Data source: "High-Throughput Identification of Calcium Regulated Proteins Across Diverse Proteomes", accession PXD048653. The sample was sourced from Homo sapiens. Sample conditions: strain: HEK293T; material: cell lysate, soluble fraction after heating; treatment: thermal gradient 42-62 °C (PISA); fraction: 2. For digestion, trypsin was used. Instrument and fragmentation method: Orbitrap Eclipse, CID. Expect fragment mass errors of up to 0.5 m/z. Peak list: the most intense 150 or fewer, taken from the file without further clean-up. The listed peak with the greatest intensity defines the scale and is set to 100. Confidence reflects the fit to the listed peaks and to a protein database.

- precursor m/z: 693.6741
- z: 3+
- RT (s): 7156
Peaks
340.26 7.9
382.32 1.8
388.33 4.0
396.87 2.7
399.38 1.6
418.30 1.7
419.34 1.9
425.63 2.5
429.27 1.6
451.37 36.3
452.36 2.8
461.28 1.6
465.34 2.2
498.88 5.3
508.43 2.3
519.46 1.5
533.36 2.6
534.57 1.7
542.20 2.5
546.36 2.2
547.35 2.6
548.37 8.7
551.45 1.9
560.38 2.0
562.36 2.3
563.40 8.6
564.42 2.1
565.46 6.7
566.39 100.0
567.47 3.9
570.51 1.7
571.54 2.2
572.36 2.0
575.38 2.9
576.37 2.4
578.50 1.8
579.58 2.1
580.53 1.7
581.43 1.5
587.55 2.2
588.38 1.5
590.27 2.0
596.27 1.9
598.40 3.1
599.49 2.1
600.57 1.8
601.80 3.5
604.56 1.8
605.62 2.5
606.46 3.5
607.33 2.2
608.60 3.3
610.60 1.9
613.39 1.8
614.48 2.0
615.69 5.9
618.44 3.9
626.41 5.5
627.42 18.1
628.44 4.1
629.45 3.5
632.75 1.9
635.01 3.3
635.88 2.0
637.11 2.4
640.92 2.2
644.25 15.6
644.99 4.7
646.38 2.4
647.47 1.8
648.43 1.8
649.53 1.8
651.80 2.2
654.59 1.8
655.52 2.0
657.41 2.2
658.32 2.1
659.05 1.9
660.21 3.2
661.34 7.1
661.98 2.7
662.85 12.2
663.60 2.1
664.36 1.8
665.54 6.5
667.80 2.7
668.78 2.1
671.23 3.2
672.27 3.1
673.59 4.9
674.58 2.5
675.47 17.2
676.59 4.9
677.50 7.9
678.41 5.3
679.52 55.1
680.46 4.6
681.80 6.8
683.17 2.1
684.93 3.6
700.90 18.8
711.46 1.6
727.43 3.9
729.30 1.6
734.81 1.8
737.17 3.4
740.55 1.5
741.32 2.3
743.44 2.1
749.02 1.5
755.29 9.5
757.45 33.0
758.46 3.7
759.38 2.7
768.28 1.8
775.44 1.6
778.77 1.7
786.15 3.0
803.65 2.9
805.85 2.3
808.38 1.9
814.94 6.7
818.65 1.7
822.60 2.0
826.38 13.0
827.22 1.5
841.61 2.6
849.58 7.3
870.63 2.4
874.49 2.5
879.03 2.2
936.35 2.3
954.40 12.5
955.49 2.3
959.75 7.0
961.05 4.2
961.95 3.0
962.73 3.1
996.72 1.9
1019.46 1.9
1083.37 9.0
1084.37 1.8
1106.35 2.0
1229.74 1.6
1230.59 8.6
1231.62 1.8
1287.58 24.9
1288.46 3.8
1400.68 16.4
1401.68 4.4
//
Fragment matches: 451.37 (y1), 452.36 (y1 isotope), 548.37 (y2-H2O), 563.40 (y7++), 566.39 (y2), 567.47 (y2 isotope), 627.42 (y8++), 644.25 (b11++), 662.85 (y9++), 679.52 (y3), 680.46 (y3 isotope), 700.90 (b12++), 755.29 (b6), 757.45 (b13++), 826.38 (b7), 827.22 (b7 isotope), 849.58 (y5), 954.40 (b8), 955.49 (b8 isotope), 1083.37 (b9), 1084.37 (b9 isotope), 1230.59 (b10), 1231.62 (b10 isotope), 1287.58 (b11), 1288.46 (b11 isotope), 1400.68 (b12), 1401.68 (b12 isotope)
Leading candidate: YM[Oxidation]SPMEAQEFGILDK[TMTpro]
Est. probability: 75%
Other possibilities: YMSPM[Oxidation]EAQEFGILDK[TMTpro] (prob. 20%)
Organism: Homo sapiens